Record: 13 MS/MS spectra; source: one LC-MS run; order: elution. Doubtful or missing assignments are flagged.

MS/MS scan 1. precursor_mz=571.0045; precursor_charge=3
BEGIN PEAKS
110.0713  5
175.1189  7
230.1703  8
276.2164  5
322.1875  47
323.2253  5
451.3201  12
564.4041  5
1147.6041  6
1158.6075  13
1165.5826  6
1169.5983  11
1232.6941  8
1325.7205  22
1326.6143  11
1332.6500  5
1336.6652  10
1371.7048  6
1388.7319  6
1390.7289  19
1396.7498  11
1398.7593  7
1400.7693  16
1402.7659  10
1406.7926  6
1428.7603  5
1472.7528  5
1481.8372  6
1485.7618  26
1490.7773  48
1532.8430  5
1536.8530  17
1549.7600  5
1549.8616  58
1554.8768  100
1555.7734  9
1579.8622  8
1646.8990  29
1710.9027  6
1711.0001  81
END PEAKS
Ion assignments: y1 451.3201 | y2 564.4041 | b8 1147.6041 | prec 1711.0001
Suggested sequence: [+304.2071]-DRPTTGNTLK[+304.2071]
Match confidence: low

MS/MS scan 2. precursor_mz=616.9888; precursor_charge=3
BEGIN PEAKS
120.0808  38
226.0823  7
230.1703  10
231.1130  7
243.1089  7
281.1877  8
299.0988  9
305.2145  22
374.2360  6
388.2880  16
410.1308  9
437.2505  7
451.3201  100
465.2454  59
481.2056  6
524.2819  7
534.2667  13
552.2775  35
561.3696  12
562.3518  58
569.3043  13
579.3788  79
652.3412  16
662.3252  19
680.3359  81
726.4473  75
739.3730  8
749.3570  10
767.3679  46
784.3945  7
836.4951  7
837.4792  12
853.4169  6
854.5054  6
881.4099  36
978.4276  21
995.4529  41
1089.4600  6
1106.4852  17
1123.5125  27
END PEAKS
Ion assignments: immonium F 120.0808 | internal NQ 243.1089 | tag ion 305.2145 | a1 437.2505 | y1 451.3201 | b1 465.2454 | a2 524.2819 | b2-H2O 534.2667 | b2 552.2775 | y2-H2O 561.3696 | y2-NH3 562.3518 | y2 579.3788 | a3 652.3412 | b3-H2O 662.3252 | b3 680.3359 | y3 726.4473 | a4 739.3730 | b4-H2O 749.3570 | b4 767.3679 | y4-H2O 836.4951 | y4-NH3 837.4792 | a5 853.4169 | y4 854.5054 | b5 881.4099 | b6-NH3 978.4276 | b6 995.4529 | b7-NH3 1106.4852 | b7 1123.5125
Suggested sequence: [+304.2071]-C[+57.0215]SQSNNQFQK[+304.2071]
Match confidence: high
Elemental formula: C65[13C]14H127N19[15N]4O25S | Residues whose order the peaks leave open: none

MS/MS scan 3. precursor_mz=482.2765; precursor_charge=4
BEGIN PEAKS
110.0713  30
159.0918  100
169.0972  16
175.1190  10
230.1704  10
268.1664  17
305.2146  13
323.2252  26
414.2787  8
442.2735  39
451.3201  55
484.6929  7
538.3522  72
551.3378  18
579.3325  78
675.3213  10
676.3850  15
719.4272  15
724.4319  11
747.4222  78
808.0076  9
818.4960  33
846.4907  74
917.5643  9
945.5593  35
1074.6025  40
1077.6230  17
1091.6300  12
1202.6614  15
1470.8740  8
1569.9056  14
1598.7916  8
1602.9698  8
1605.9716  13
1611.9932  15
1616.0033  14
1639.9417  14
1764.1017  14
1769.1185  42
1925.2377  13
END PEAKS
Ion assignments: immonium H 110.0713 | immonium W 159.0918 | internal PA 169.0972 | internal PAV 268.1664 | tag ion 305.2146 | a1 414.2787 | b1 442.2735 | y1 451.3201 | y2 538.3522 | a2 551.3378 | b2 579.3325 | b3 676.3850 | a4 719.4272 | y3 724.4319 | b4 747.4222 | a5 818.4960 | b5 846.4907 | a6 917.5643 | b6 945.5593 | b7 1074.6025 | b8 1202.6614
Suggested sequence: [+304.2071]-HHPAVVEQWSK[+304.2071]
Match confidence: high
Elemental formula: C76[13C]14H138N20[15N]4O22 | Residues whose order the peaks leave open: none

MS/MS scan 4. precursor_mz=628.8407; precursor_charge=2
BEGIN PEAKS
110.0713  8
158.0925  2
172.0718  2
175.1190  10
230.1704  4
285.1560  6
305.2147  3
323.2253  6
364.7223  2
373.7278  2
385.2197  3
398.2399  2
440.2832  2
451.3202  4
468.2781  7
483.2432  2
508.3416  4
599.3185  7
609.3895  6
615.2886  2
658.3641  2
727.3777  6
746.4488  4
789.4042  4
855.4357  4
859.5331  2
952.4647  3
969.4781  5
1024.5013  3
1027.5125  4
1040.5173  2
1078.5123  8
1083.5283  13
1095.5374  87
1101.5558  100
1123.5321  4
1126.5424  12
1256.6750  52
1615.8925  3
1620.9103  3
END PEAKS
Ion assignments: y1-NH3 158.0925 | y1 175.1190 | tag ion 305.2147 | y3-NH3 385.2197 | a1 440.2832 | b1 468.2781 | b2 599.3185 | y5 658.3641 | b3 727.3777 | y6 789.4042 | b4 855.4357 | b5 969.4781 | prec 1256.6750
Suggested sequence: [+304.2071]-YMQQNIR
Match confidence: fairly high
Elemental formula: C48[13C]7H90N14[15N]2O15S | Residues whose order the peaks leave open: none

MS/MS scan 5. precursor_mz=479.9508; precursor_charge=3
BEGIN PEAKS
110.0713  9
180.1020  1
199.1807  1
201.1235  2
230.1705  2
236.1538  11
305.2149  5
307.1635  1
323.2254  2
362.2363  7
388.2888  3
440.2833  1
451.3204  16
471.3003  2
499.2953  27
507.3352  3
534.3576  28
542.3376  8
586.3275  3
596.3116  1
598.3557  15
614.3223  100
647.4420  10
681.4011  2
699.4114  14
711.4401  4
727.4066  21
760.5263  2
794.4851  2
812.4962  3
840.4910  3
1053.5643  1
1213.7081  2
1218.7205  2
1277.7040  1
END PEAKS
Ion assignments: immonium H 110.0713 | tag ion 305.2149 | b1 362.2363 | y1 451.3204 | a2 471.3003 | b2 499.2953 | y2-CH4SO 534.3576 | a3 586.3275 | b3-H2O 596.3116 | y2 598.3557 | b3 614.3223 | y3-CH4SO 647.4420 | a4 699.4114 | y3 711.4401 | b4 727.4066 | y4-CH4SO 760.5263 | a5 812.4962 | b5 840.4910
Suggested sequence: [+304.2071]-GHDLIM[+15.9949]K[+304.2071]
Match confidence: high
Elemental formula: C51[13C]14H110N12[15N]4O17S | Residues whose order the peaks leave open: none

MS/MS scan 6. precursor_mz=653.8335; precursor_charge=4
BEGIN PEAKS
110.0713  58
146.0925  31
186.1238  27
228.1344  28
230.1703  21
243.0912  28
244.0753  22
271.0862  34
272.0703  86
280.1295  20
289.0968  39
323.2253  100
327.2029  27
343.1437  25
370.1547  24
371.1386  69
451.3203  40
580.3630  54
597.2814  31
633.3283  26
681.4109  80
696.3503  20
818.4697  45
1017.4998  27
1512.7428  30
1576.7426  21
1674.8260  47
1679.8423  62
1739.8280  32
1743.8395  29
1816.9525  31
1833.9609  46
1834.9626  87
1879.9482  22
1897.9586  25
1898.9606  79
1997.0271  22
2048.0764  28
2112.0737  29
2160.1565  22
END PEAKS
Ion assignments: immonium H 110.0713 | internal VIN 327.2029 | y1 451.3203 | y2 580.3630 | y3 681.4109 | y4 818.4697 | y11-H2O 1576.7426
Suggested sequence: [+304.2071]-QC[+57.0215]VINVPSLC[+57.0215]GM[+15.9949]DHTEK[+304.2071]
Match confidence: fairly high
Elemental formula: C97[13C]14H184N26[15N]4O35S3 | Residues whose order the peaks leave open: Q1-D13

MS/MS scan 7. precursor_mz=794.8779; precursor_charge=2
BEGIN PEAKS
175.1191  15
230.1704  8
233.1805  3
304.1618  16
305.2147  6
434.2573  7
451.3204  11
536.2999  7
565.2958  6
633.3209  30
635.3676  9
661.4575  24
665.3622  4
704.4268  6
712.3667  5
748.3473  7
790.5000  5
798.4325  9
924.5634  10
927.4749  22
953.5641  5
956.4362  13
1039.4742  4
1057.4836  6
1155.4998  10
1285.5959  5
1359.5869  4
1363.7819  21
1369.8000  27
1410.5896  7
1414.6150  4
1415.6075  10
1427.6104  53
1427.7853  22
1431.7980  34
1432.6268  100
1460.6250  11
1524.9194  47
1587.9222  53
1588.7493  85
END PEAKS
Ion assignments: y1 175.1191 | y2 304.1618 | tag ion 305.2147 | b1 434.2573 | b2 565.2958 | y5 633.3209 | b3 712.3667 | y6 748.3473 | b5 956.4362 | b6-H2O 1039.4742 | b6 1057.4836 | y9 1155.4998 | b8 1285.5959 | prec 1588.7493
Suggested sequence: [+304.2071]-EMFEDTVEER
Match confidence: high
Elemental formula: C61[13C]7H106N14[15N]2O25S | Residues whose order the peaks leave open: V7-E8

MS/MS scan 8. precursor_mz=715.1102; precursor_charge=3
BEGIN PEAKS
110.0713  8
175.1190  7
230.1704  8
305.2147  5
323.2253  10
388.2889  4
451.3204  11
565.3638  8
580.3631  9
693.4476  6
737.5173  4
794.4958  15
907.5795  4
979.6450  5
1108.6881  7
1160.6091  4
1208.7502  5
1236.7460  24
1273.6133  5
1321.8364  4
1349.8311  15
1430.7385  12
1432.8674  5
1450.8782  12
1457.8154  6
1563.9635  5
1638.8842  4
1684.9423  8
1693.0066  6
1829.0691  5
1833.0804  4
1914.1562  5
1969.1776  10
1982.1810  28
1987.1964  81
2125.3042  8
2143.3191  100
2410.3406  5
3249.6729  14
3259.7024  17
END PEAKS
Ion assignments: tag ion 305.2147 | y1 451.3204 | y2 580.3631 | y3 693.4476 | b1 737.5173 | y4 794.4958 | y5 907.5795 | b3 979.6450 | b4 1108.6881 | a5 1208.7502 | b5 1236.7460 | a6 1321.8364 | b6 1349.8311 | b7-H2O 1432.8674 | b7 1450.8782 | b8 1563.9635 | b9 1693.0066 | prec 2143.3191
Suggested sequence: [+304.2071]-K[+304.2071]IEEQITLEK[+304.2071]
Match confidence: low
Not ruled out: [+304.2071]-K[+304.2071]IEEQLTLEK[+304.2071] (low)
Leucine and isoleucine cannot be told apart here.

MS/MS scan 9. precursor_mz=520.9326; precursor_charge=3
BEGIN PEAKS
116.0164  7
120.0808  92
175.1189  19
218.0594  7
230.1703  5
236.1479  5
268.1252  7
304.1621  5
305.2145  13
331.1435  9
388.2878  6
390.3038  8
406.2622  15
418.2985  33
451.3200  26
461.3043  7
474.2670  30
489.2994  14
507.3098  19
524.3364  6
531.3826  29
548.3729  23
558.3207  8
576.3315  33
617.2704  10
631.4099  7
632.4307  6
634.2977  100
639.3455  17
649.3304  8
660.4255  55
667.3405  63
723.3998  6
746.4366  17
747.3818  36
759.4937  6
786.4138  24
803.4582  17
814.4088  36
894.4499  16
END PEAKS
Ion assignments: immonium F 120.0808 | y1 175.1189 | internal C[+57.0215]G 218.0594 | y2 304.1621 | tag ion 305.2145 | internal IC[+57.0215]G 331.1435 | b1 406.2622 | y4 474.2670 | b2-H2O 489.2994 | b2 507.3098 | y5-NH3 617.2704 | y5 634.2977 | a3 639.3455 | b3-H2O 649.3304 | b3 667.3405 | y6 747.3818 | a4 786.4138 | b4 814.4088 | y7 894.4499
Suggested sequence: [+304.2071]-TTC[+57.0215]FIC[+57.0215]GLER
Match confidence: high
Elemental formula: C60[13C]7H110N16[15N]2O20S2 | Residues whose order the peaks leave open: G7-L8

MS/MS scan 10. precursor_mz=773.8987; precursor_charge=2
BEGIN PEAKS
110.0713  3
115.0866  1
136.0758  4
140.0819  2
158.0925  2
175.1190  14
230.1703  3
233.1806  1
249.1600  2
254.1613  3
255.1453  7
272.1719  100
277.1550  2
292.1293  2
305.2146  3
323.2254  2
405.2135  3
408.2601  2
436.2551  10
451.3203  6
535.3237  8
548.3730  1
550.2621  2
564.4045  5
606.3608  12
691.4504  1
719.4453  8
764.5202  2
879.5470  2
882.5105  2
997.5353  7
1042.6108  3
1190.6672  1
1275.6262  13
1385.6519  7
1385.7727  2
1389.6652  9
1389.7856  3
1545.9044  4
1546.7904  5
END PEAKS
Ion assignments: immonium Y 136.0758 | y1-NH3 158.0925 | y1 175.1190 | internal LY-CO 249.1600 | y2-H2O 254.1613 | y2-NH3 255.1453 | y2 272.1719 | internal LY 277.1550 | tag ion 305.2146 | a1 408.2601 | b1 436.2551 | b2 535.3237 | y4 550.2621 | b3 606.3608 | a4 691.4504 | b4 719.4453 | b5 882.5105 | b6 997.5353 | b8 1275.6262 | prec 1546.7904
Suggested sequence: [+304.2071]-MVALYDYDPR
Match confidence: high
Elemental formula: C64[13C]7H108N14[15N]2O20S | Residues whose order the peaks leave open: Y7-D8

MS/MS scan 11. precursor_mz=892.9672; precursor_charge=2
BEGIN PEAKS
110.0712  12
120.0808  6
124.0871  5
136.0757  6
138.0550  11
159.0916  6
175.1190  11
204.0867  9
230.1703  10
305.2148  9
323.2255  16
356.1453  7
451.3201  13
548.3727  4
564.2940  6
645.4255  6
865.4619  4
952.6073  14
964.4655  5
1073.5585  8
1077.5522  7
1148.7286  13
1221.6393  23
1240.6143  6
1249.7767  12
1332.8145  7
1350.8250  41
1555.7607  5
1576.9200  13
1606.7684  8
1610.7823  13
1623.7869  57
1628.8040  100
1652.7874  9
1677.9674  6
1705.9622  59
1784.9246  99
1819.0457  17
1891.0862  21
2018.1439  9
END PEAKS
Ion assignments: immonium Y 136.0757 | immonium W 159.0916 | y1 175.1190 | tag ion 305.2148 | b3 564.2940 | b7 964.4655 | b8 1077.5522 | y10 1221.6393 | b9 1240.6143 | prec 1784.9246
Suggested sequence: [+304.2071]-GSDQNASLYWLAR
Match confidence: fairly high
Elemental formula: C73[13C]7H122N20[15N]2O24 | Residues whose order the peaks leave open: G1-D3, Q4-S7, W10-A12

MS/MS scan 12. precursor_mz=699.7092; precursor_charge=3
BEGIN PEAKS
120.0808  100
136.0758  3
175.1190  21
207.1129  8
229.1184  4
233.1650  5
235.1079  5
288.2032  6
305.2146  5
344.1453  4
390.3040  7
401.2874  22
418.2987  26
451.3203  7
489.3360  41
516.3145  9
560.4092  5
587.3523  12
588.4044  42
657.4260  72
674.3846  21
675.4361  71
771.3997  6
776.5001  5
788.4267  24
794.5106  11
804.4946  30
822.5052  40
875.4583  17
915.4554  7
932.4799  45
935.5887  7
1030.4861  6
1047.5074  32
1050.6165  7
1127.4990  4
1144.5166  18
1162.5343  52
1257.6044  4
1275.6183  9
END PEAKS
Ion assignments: immonium F 120.0808 | y1 175.1190 | internal SF-CO 207.1129 | internal LD 229.1184 | internal SF 235.1079 | y2 288.2032 | tag ion 305.2146 | internal LDD 344.1453 | a1 390.3040 | y3 401.2874 | b1 418.2987 | b2 489.3360 | y4 516.3145 | a3 560.4092 | y5 587.3523 | b3 588.4044 | b4-H2O 657.4260 | y6 674.3846 | b4 675.4361 | y7-NH3 771.3997 | y7 788.4267 | a5 794.5106 | b5-H2O 804.4946 | b5 822.5052 | y8 875.4583 | y9-NH3 915.4554 | y9 932.4799 | b6 935.5887 | y10-NH3 1030.4861 | y10 1047.5074 | b7 1050.6165 | y11-H2O 1144.5166 | y11 1162.5343 | y12-H2O 1257.6044 | y12 1275.6183
Suggested sequence: [+304.2071]-IAVSFLDDGSNSADLIR
Match confidence: high
Elemental formula: C85[13C]7H150N22[15N]2O31 | Residues whose order the peaks leave open: none

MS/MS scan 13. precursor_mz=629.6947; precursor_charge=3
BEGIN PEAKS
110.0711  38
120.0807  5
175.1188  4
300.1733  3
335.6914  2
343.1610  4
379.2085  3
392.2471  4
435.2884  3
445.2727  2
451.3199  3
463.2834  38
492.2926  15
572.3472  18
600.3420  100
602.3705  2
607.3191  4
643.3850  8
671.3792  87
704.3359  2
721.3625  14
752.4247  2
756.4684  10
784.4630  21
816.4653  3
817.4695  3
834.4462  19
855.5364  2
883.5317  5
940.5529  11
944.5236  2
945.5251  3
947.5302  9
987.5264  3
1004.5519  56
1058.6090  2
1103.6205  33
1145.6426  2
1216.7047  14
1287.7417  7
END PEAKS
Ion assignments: immonium H 110.0711 | immonium F 120.0807 | y1 175.1188 | internal LND 343.1610 | y3 379.2085 | b1 392.2471 | a2 435.2884 | b2-H2O 445.2727 | b2 463.2834 | y4 492.2926 | a3 572.3472 | b3 600.3420 | y5 607.3191 | a4 643.3850 | b4 671.3792 | y6-NH3 704.3359 | y6 721.3625 | a5 756.4684 | b5 784.4630 | y7 834.4462 | a6 855.5364 | b6 883.5317 | b7 940.5529 | y8 947.5302 | y9-NH3 987.5264 | y9 1004.5519 | y10 1103.6205 | y11 1216.7047 | y12 1287.7417
Suggested sequence: [+304.2071]-SAHALVGLLNDLFGR
Match confidence: high
Elemental formula: C79[13C]7H140N22[15N]2O23 | Residues whose order the peaks leave open: F13-G14

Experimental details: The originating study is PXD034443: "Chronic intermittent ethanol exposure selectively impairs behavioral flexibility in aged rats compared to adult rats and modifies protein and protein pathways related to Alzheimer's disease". The sample material stems from Rattus norvegicus. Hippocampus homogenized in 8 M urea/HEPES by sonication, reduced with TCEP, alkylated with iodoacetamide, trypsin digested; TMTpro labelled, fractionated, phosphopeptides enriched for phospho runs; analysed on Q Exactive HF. Sample details: material: hippocampus; time: young adult (8 weeks old at start); tmt mix: ethanol gavage and water gavage rats; fraction: 4. Protease used: trypsin. For these measurements the instrument was Q Exactive HF.